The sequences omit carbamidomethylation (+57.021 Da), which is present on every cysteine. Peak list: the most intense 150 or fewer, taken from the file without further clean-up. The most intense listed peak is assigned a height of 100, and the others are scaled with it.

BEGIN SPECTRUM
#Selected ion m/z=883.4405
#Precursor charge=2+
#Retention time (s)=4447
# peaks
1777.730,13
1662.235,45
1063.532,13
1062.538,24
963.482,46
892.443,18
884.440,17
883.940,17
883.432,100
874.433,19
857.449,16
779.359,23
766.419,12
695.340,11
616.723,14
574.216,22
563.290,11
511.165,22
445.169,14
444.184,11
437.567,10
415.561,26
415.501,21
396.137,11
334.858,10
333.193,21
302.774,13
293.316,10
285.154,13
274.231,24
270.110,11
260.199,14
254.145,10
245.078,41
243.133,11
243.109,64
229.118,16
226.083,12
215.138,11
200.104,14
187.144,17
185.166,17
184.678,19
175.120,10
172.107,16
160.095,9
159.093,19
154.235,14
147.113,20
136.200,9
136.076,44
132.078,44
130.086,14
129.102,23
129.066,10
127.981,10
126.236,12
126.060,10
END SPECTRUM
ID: QAFDELVAISETEWK 99%
Mods: none | Error: +5.3 ppm | Bonds covered: 6 of 14 | Taxon: Drosophila melanogaster | Residues the ladder does not order: Q1-A2, F3-V7, S10-E13
Ions assigned: y1-H2O = 129.10, y1-NH3 = 130.09, y1 = 147.11, immonium W = 159.09, a2 = 172.11, b2 = 200.10, y2 = 333.19, b4-NH3 = 445.17, b5-NH3 = 574.22, y6 = 779.36, b8 = 874.43, y7 = 892.44, y8 = 963.48

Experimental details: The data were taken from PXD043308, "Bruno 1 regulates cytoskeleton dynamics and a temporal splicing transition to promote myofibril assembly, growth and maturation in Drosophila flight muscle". The sample derives from Drosophila melanogaster. Sample details: material: flight muscle. The digest was prepared with trypsin. MS instrument: Q Exactive HF | fragmentation: HCD.